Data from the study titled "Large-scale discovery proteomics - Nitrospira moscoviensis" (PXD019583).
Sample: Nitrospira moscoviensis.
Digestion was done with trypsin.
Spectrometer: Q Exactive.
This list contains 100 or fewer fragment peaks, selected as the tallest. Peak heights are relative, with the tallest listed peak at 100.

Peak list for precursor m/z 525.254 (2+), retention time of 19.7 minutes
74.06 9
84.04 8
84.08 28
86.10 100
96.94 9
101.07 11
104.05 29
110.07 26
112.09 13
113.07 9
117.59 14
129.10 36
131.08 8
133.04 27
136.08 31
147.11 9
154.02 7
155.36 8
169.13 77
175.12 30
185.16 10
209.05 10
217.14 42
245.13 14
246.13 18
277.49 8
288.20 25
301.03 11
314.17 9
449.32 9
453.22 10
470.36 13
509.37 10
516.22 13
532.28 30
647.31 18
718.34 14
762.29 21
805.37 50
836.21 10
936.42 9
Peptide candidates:
1. LMSADGSNVR (prob. 99%)
Mods: none
Elemental formula: C41H72N14O16S
Calculated mass: 1048.4971 Da
Explained intensity: 41%
Bonds covered: 6 of 9
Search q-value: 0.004
Protein's organism: Nitrospira moscoviensis
Measured neutral mass: 1048.493 Da
Order not fixed by the main ion series: G6-V9
Explained peaks: 86.10 imm(L/I), 104.05 imm(M), 112.09 imm(R-NH3), 175.12 y1, 217.14 a2, 245.13 b2, 532.28 y5, 647.31 y6, 718.34 y7, 805.37 y8, 936.42 y9